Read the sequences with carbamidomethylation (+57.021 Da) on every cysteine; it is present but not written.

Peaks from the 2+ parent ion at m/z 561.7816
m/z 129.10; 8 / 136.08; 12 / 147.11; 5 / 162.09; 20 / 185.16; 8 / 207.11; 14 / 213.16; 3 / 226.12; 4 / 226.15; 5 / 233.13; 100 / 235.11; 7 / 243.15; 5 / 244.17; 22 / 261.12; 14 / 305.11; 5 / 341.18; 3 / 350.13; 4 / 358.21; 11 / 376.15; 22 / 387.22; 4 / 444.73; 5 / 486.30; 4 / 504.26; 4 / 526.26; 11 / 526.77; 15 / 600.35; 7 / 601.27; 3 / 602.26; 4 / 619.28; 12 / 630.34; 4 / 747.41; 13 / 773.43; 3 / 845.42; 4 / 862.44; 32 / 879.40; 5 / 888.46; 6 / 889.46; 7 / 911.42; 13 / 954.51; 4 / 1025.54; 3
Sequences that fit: none found

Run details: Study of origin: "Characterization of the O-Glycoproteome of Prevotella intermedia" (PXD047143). Derived from Prevotella intermedia ATCC 25611 = DSM 20706. Experimental condition: strain: ATCC 25611. The digest was prepared with trypsin. The spectra were recorded on Orbitrap Fusion Lumos.